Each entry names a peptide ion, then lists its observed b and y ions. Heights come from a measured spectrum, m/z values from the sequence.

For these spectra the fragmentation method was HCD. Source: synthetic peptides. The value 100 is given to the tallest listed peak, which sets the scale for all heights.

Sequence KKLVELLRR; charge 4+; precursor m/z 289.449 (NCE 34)
moz=129.102, height=40, assignment=b2^2
moz=166.114, height=5, assignment=y2^2
moz=175.119, height=89, assignment=y1
moz=222.656, height=21, assignment=y3^2
moz=257.197, height=2, assignment=b2
moz=279.198, height=81, assignment=y4^2
moz=331.220, height=5, assignment=y2
moz=343.719, height=100, assignment=y5^2
moz=393.253, height=38, assignment=y6^2
moz=444.304, height=7, assignment=y3
moz=449.795, height=25, assignment=y7^2
moz=557.388, height=3, assignment=y4
moz=686.431, height=3, assignment=y5

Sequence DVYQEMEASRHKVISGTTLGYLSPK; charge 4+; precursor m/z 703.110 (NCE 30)
moz=147.113, height=17, assignment=y1
moz=215.103, height=30, assignment=b2
moz=244.166, height=40, assignment=y2
moz=304.176, height=2, assignment=y5^2
moz=331.198, height=19, assignment=y3
moz=378.166, height=5, assignment=b3
moz=389.229, height=5, assignment=y7^2
moz=444.282, height=11, assignment=y4
moz=506.225, height=2, assignment=b4
moz=607.345, height=14, assignment=y5
moz=664.366, height=100, assignment=y6
moz=682.044, height=5, assignment=y19^3
moz=725.725, height=5, assignment=y20^3
moz=768.739, height=15, assignment=y21^3
moz=777.451, height=22, assignment=y7
moz=811.425, height=19, assignment=y22^3
moz=865.779, height=47, assignment=y23^3
moz=878.498, height=9, assignment=y8
moz=922.523, height=4, assignment=y17^2
moz=966.468, height=12, assignment=b17^2
moz=1016.991, height=21, assignment=b18^2
moz=1102.044, height=5, assignment=b20^2
moz=1123.599, height=10, assignment=y11
moz=1152.604, height=4, assignment=y21^2
moz=1183.576, height=4, assignment=b21^2

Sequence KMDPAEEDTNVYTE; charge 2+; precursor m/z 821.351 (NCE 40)
moz=148.060, height=61, assignment=y1
moz=249.108, height=100, assignment=y2
moz=260.143, height=5, assignment=b2
moz=375.170, height=42, assignment=b3
moz=412.171, height=5, assignment=y3
moz=672.302, height=23, assignment=b6
moz=801.345, height=13, assignment=b7
moz=916.372, height=18, assignment=b8
moz=1017.419, height=11, assignment=b9
moz=1131.462, height=26, assignment=b10
moz=1230.531, height=8, assignment=b11

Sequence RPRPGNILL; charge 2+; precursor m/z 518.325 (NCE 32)
moz=132.102, height=22, assignment=y1
moz=245.186, height=31, assignment=y2
moz=254.161, height=20, assignment=b2
moz=282.672, height=5, assignment=b5^2
moz=339.693, height=33, assignment=b6^2
moz=396.235, height=60, assignment=b7^2
moz=410.262, height=20, assignment=b3
moz=452.777, height=100, assignment=b8^2
moz=626.387, height=21, assignment=y6
moz=678.379, height=6, assignment=b6
moz=782.488, height=17, assignment=y7
moz=791.464, height=12, assignment=b7
moz=879.541, height=84, assignment=y8

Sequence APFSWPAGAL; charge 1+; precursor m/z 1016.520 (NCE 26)
moz=169.097, height=3, assignment=b2
moz=316.166, height=2, assignment=b3
moz=403.198, height=7, assignment=b4
moz=428.250, height=100, assignment=y5
moz=589.277, height=33, assignment=b5
moz=614.330, height=17, assignment=y6
moz=686.330, height=3, assignment=b6
moz=701.362, height=4, assignment=y7
moz=757.367, height=12, assignment=b7
moz=814.388, height=8, assignment=b8
moz=885.425, height=20, assignment=b9
moz=945.483, height=4, assignment=y9

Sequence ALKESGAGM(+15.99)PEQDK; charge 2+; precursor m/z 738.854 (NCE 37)
moz=147.113, height=12, assignment=y1
moz=185.128, height=9, assignment=b2
moz=262.140, height=16, assignment=y2
moz=390.198, height=20, assignment=y3
moz=442.266, height=23, assignment=b4
moz=519.241, height=5, assignment=y4
moz=529.298, height=4, assignment=b5
moz=616.294, height=100, assignment=y5
moz=646.793, height=9, assignment=y12^2
moz=820.351, height=7, assignment=y7
moz=861.413, height=4, assignment=b9
moz=891.388, height=4, assignment=y8
moz=948.409, height=11, assignment=y9
moz=1035.441, height=24, assignment=y10
moz=1164.484, height=10, assignment=y11